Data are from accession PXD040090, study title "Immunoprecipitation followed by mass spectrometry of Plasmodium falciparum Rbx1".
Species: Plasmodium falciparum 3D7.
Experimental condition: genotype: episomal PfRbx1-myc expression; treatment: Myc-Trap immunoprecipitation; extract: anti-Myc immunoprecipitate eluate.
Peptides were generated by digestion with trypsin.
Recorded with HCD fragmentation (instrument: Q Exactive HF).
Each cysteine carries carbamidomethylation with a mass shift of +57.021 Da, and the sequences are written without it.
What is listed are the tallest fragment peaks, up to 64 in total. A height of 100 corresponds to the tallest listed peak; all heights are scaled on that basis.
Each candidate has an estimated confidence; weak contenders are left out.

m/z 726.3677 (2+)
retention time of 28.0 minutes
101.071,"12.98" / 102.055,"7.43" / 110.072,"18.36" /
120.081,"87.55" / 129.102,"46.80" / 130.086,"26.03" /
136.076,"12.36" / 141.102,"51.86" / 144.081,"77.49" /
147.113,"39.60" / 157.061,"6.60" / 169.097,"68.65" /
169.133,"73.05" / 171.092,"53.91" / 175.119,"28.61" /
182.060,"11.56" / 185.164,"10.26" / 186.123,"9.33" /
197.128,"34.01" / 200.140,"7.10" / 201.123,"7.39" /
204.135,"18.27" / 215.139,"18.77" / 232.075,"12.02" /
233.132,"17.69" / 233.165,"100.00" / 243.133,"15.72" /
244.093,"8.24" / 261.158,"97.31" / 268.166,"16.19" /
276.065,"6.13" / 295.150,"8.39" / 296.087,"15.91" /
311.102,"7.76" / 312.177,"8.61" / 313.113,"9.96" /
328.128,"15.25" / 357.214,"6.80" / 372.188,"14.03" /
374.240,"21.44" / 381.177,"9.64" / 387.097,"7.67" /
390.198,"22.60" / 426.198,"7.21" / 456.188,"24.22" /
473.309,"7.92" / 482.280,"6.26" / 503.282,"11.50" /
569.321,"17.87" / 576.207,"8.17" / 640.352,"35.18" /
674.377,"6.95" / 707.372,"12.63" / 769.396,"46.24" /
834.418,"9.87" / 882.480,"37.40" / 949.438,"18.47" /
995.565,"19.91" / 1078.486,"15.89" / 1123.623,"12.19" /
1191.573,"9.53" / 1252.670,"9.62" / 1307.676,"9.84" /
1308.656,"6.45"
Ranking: {"IFLEDCSNVNIK": "firm, 99%"}
Chemical formula: C63H102N16O21S
Calculated monoisotopic mass: 1450.7126 Da
Precursor error: +5.7 ppm
Explained intensity: 35%
Bonds covered: 8 of 11
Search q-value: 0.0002
Protein: Ubiquitin carboxyl-terminal hydrolase 2, putative (PF3D7_0516700, Q8I3U1)
Residues: 72-83
Organism: Plasmodium falciparum
Precursor neutral mass: 1450.721 Da
Interpreted peaks: E immonium at 102.06 | F immonium at 120.08 | y1-H2O at 129.10 | y1-NH3 at 130.09 | y1 at 147.11 | a2 at 233.17 | b2 at 261.16 | y3-NH3 at 357.21 | b3 at 374.24 | y4 at 473.31 | b4 at 503.28 | y6 at 674.38 | y7 at 834.42 | y8 at 949.44 | b9 at 1078.49 | y10 at 1191.57